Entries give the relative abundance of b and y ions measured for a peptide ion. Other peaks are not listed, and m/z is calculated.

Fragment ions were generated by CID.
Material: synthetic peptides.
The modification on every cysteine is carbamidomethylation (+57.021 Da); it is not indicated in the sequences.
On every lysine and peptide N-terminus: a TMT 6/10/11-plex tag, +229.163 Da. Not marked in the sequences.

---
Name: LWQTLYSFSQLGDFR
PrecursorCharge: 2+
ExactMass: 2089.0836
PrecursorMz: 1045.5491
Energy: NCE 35
mass_to_charge: [322.187,343.254,411.709,437.214,494.236,529.334,607.320,657.392,717.357,735.378,758.440,781.386,822.410,871.524,874.426,969.479,1034.587,1056.511,1121.619,1219.574,1268.688,1332.658,1355.720,1433.706,1483.778,1561.765,1596.862,1653.884,1747.844,1768.911,1915.979]
RelativeIntensity: [60,23,1,2,11,24,7,35,9,4,44,4,25,64,11,23,33,31,24,74,16,29,19,28,13,33,11,2,36,100,5]
ion: ["y2","b1","y7++","y3","y4","b2","y5","b3","y12++","y6","b4","y13++","y7","b5","y14++","y8","b6","y9","b7","y10","b8","y11","b9","y12","b10","y13","b11","b12","y14","b13","b14"]

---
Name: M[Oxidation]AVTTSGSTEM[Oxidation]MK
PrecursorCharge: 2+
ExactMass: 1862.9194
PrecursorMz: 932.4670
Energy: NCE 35
mass_to_charge: [376.276,377.206,448.243,486.241,547.311,558.267,648.359,654.352,659.315,708.849,744.368,749.406,783.394,836.439,884.442,893.460,971.474,980.492,1028.495,1081.540,1115.527,1210.582,1216.575,1317.623,1416.691,1487.728,1488.658]
RelativeIntensity: [52,32,33,9,43,17,33,36,12,3,14,36,16,28,35,39,13,13,39,7,65,30,36,100,29,38,41]
ion: ["y1","b1","b2","y6++","b3","y8++","b4","y3","y10++","y11++","y12++","b5","y4","b6","y5","b7","y6","b8","y7","b9","y8","b10","y9","y10","y11","y12","b12"]

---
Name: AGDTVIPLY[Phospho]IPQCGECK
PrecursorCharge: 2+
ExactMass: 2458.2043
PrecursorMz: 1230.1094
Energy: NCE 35
mass_to_charge: [358.229,376.276,473.256,536.306,574.303,673.372,722.370,786.456,788.859,837.385,882.401,883.509,993.985,996.593,1010.460,1107.512,1220.596,1239.622,1352.706,1463.626,1576.710,1577.818,1673.763,1786.847,1885.915,1986.963]
RelativeIntensity: [1,4,32,5,17,45,5,100,7,2,10,7,2,8,3,61,6,4,21,6,18,10,60,13,1,8]
ion: ["b2","y1","b3","y2","b4","b5","y4","b6","y10++","y11++","y5","b7","y14++","b8","y6","y7","y8","b9","b10","y9","y10","b12","y11","y12","y13","y14"]

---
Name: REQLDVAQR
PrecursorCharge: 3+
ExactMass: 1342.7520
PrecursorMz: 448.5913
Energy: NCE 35
mass_to_charge: [175.119,187.611,193.639,258.161,303.178,322.190,351.201,374.215,378.732,386.271,415.230,436.245,473.283,485.780,515.314,521.298,585.327,588.310,643.372,701.394,829.453,1041.589]
RelativeIntensity: [8,1,4,6,3,4,2,15,3,30,4,100,32,17,6,33,34,15,1,4,2,2]
ion: ["y1","y3++","b1++","b2++","y2","b3++","y6++","y3","b4++","b1","y7++","b5++","y4","b6++","b2","b7++","b8++","y5","b3","y6","y7","b7"]

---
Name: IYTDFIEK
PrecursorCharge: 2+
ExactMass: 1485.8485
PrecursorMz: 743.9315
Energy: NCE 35
mass_to_charge: [343.254,376.276,505.318,506.318,572.808,607.365,618.402,722.392,765.471,869.461,880.498,981.545,982.545,1111.587,1144.609]
RelativeIntensity: [26,100,17,17,2,9,11,79,58,12,13,20,17,16,45]
ion: ["b1","y1","y2","b2","y7++","b3","y3","b4","y4","b5","y5","y6","b6","b7","y7"]

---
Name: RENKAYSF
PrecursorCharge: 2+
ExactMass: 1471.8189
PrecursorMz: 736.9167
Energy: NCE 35
mass_to_charge: [253.118,386.271,479.763,487.219,493.811,515.314,529.330,544.285,610.861,629.357,654.377,844.477,958.520,986.615,1057.652,1087.562,1220.715]
RelativeIntensity: [2,20,15,3,19,43,51,2,100,9,77,11,26,1,4,21,2]
ion: ["y2","b1","y6++","y4","b4++","b2","b5++","y7++","b6++","b3","b7++","y5","y6","b4","b5","y7","b6"]

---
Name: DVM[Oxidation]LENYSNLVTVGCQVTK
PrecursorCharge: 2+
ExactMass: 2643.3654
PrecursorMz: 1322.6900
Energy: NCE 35
mass_to_charge: [444.266,477.323,576.392,591.301,704.385,833.428,864.481,921.503,947.471,1020.571,1110.534,1121.619,1197.566,1220.687,1333.771,1424.693,1447.814,1523.761,1534.846,1624.809,1697.909,1723.877,1811.952,1940.930]
RelativeIntensity: [5,11,5,3,8,8,8,100,8,24,14,81,5,30,8,16,14,30,19,5,11,8,14,5]
ion: ["b2","y2","y3","b3","b4","b5","y5","y6","b6","y7","b7","y8","b8","y9","y10","b10","y11","b11","y12","b12","y13","b13","y14","b15"]

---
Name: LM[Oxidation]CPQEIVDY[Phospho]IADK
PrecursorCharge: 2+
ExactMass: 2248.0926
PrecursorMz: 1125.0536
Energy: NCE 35
mass_to_charge: [343.254,376.276,490.290,491.303,562.340,566.778,623.320,650.320,675.424,687.841,751.871,800.397,875.432,880.412,918.453,953.930,1004.474,1033.480,1117.558,1132.549,1216.627,1245.633,1331.654,1374.676,1502.734,1574.683,1599.787,1687.767,1758.805,1759.818,1873.831,1906.853]
RelativeIntensity: [21,100,19,25,29,3,3,16,18,2,7,14,14,8,95,10,59,47,2,18,27,37,85,7,8,10,52,14,17,18,70,6]
ion: ["b1","y1","b2","y2","y3","y7++","y8++","b3","y4","y9++","y10++","y11++","b5","y12++","y5","y13++","b6","y6","b7","y7","b8","y8","b9","y9","y10","b10","y11","b11","b12","y12","b13","y13"]